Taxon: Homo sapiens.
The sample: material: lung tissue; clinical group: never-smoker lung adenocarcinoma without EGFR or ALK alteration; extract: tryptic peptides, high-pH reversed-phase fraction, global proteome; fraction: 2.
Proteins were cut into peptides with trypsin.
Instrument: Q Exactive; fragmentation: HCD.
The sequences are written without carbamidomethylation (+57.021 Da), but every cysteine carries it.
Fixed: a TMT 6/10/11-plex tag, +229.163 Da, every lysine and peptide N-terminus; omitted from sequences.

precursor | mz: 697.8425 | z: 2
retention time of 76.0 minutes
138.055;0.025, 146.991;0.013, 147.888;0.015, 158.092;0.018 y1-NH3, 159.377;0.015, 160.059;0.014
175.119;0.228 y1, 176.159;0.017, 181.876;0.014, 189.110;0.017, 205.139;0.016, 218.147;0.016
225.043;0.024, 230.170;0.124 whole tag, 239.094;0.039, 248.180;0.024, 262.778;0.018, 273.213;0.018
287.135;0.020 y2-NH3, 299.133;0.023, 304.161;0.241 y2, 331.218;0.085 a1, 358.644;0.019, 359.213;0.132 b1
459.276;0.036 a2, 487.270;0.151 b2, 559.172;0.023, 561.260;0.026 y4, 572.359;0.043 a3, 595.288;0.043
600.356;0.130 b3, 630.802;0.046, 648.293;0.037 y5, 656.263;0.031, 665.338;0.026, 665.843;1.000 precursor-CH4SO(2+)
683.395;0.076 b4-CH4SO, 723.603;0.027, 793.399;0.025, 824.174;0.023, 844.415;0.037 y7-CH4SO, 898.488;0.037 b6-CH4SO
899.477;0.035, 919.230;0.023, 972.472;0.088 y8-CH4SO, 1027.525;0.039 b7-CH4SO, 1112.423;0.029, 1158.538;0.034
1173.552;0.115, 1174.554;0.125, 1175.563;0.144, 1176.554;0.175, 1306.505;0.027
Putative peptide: EQLM[+15.9949]SQEER (confident)
Molecular formula: C53[13C]4H96N15[15N]O22S
Calculated monoisotopic mass: 1393.6710 Da
Error: -0.4 ppm
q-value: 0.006
Source protein: Guanine nucleotide-binding protein-like 1 (GNL1, P36915)
Position in protein: 142-150
Measured neutral mass: 1393.670 Da
Order not shown by the fragments: Q6-E7